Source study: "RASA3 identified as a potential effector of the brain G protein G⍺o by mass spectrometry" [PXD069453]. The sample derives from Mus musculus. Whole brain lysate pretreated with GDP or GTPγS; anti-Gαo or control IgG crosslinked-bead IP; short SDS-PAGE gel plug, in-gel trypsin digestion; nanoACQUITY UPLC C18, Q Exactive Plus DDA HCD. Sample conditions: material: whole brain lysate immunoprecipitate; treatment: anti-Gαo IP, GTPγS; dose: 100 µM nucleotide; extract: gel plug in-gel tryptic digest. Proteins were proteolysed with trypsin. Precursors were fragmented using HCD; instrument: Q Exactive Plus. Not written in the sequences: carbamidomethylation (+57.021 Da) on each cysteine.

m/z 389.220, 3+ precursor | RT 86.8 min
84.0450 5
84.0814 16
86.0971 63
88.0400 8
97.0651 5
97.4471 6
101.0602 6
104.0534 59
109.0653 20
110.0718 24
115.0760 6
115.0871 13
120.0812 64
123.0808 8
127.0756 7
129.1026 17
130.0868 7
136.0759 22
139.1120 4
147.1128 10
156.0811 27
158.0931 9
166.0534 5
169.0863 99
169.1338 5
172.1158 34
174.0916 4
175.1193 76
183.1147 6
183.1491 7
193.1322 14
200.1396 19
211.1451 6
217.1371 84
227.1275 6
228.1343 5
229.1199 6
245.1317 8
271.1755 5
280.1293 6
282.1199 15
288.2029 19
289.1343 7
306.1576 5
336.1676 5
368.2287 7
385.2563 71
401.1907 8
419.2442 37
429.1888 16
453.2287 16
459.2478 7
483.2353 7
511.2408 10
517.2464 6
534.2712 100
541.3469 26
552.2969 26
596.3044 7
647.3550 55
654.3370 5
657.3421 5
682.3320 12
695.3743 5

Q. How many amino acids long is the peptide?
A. 11 residues long.

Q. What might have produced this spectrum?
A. GSHFPVGVPLR (99%)

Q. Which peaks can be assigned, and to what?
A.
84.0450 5 ?
84.0814 16 ?
86.0971 63 imm. L/I
88.0400 8 ?
97.0651 5 ?
97.4471 6 ?
101.0602 6 ?
104.0534 59 ?
109.0653 20 ?
110.0718 24 imm. H
115.0760 6 ?
115.0871 13 ?
120.0812 64 imm. F
123.0808 8 ?
127.0756 7 ?
129.1026 17 ?
130.0868 7 ?
136.0759 22 ?
139.1120 4 ?
147.1128 10 ?
156.0811 27 ?
158.0931 9 y1-NH3
166.0534 5 ?
169.0863 99 ?
169.1338 5 ?
172.1158 34 ?
174.0916 4 ?
175.1193 76 y1
183.1147 6 ?
183.1491 7 ?
193.1322 14 y3^2+
200.1396 19 ?
211.1451 6 ?
217.1371 84 ?
227.1275 6 ?
228.1343 5 ?
229.1199 6 ?
245.1317 8 ?
271.1755 5 y5^2+
280.1293 6 ?
282.1199 15 b3
288.2029 19 y2
289.1343 7 ?
306.1576 5 ?
336.1676 5 ?
368.2287 7 y3-NH3
385.2563 71 y3
401.1907 8 a4
419.2442 37 ?
429.1888 16 b4
453.2287 16 ?
459.2478 7 ?
483.2353 7 ?
511.2408 10 ?
517.2464 6 ?
534.2712 100 ?
541.3469 26 y5
552.2969 26 ?
596.3044 7 ?
647.3550 55 ?
654.3370 5 a7
657.3421 5 ?
682.3320 12 b7
695.3743 5 ?

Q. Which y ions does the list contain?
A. y1, y2, y3 and y5.

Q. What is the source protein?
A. Pleckstrin homology domain containing, family A member 5 (Plekha5, E9Q6H8), residues 1007 to 1017.

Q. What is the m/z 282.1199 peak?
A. The annotation at m/z 282.1199 is b3, which stands for the first 3 residues (GSH), charge 1+.